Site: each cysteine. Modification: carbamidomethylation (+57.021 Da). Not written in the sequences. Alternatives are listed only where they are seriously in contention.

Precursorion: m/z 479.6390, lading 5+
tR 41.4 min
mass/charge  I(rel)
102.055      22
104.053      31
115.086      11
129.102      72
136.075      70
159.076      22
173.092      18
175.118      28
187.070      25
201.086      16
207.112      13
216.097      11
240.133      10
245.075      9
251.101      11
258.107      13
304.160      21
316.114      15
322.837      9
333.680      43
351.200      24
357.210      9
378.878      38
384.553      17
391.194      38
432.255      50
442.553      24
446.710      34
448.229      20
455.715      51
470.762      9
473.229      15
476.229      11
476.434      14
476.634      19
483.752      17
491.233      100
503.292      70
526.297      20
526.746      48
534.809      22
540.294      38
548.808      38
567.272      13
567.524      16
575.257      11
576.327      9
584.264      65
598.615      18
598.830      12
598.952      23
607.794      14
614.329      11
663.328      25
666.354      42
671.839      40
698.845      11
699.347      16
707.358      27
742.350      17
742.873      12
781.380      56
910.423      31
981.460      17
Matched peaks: 102.055 -> immonium E, 104.053 -> immonium M, 136.075 -> immonium Y, 159.076 -> internal DA-CO, 173.092 -> internal AE-CO, 175.118 -> y1, 187.070 -> internal DA, 201.086 -> internal AE, 216.097 -> internal SQ, 245.075 -> internal ED, 258.107 -> internal QE, 304.160 -> y2, 316.114 -> internal AED, 333.680 -> y5++, 391.194 -> y6++, 432.255 -> y3, 446.710 -> y7-H2O++, 448.229 -> b11+++, 455.715 -> y7++, 473.229 -> b4, 476.229 -> parent-NH3^5, 476.434 -> parent-NH3^5 13C, 476.634 -> parent-NH3^5 13C2, 483.752 -> b8-NH3++, 491.233 -> y8++, 503.292 -> y4, 526.746 -> y9++, 540.294 -> b9-NH3++, 548.808 -> b9++, 575.257 -> y10-H2O++, 584.264 -> y10++, 598.615 -> y15+++, 598.952 -> y15+++ 13C, 614.329 -> b10++, 663.328 -> b11-NH3++, 666.354 -> y5, 671.839 -> b11++, 698.845 -> b12-NH3++, 699.347 -> b12-NH3++ 13C, 707.358 -> b12++, 742.350 -> internal PREIMD, 742.873 -> b13++, 781.380 -> y6, 910.423 -> y7, 981.460 -> y8
Candidate peptides:
- KSQEKPREIMDAAEDYAKER (near certain)
Mods: none; Formula: C100H164N30O36S; Theoretical neutral mass: 2393.1645 Da; Mass error: -2.5 ppm; Matched intensity: 79%; Cleavages seen: 13 of 19; Protein: Aspartate--tRNA ligase, cytoplasmic (DARS1, P14868); Residues: 9-28; Order taken from the database: K1-E4, P6-I9

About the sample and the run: Sample origin: Homo sapiens. Experimental condition: extract: whole proteome; method: triplex SILAC (light/medium/heavy), basic reversed-phase fractionation, Q Exactive; silac mix: light lenalidomide 1 uM, medium lenalidomide 10 uM, heavy DMSO; fraction: 17. Enzymatic digestion was performed using trypsin. Note that fragmentation was by HCD.